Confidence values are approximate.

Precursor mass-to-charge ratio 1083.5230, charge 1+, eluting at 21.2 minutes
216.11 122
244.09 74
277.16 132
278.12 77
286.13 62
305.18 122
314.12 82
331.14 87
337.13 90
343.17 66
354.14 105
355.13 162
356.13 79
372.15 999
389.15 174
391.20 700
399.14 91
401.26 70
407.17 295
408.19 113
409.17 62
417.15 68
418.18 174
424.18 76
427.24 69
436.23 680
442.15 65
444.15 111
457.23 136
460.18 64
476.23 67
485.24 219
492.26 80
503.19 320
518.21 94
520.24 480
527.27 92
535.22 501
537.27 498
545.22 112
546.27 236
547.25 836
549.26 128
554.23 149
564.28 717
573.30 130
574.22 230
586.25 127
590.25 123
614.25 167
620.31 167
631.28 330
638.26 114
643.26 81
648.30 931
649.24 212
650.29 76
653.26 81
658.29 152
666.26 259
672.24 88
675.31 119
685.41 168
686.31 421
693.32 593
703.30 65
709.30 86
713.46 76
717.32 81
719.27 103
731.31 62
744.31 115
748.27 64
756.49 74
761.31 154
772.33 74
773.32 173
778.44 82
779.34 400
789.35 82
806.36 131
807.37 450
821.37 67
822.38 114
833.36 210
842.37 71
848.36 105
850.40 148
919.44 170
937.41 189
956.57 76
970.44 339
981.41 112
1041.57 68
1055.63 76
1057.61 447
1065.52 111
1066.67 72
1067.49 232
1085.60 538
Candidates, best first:
1. IYNEQMASK - 99%
Modified residues: none; Chemical formula: C46H74N12O16S; Precursor error: +8.4 ppm; Share of listed intensity explained: 48%; Bond coverage: 7 of 8; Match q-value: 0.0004; Taxon: Homo sapiens; Precursor neutral mass: 1082.516 Da; Residues the ladder does not order: A7-S8
Identified fragments:
mz,ion
305.18,y3
436.23,y4
564.28,y5
693.32,y6
807.37,y7
970.44,y8
391.20,b3
520.24,b4
648.30,b5
779.34,b6
937.41,b8
546.27,y5-H2O
675.31,y6-H2O
789.35,y7-H2O
631.28,b5-NH3
833.36,b7-NH3
620.31,a5
1065.52,precursor-H2O
244.09,NE internal
278.12,YN internal
331.14,QMA internal
354.14,NEQ-H2O internal
372.15,NEQ internal
389.15,EQM internal
418.18,QMAS internal
460.18,EQMA internal
503.19,NEQM internal
535.22,YNEQ internal

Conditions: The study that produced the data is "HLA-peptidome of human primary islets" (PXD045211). The origin of the sample is Homo sapiens. Experimental condition: material: pancreatic islets; clinical group: non-diabetic donor; treatment: none (untreated); extract: HLA class I-bound peptides (W6/32 immunoprecipitation). Take into account that no protease digestion was applied to these peptides. The data come from timsTOF SCP.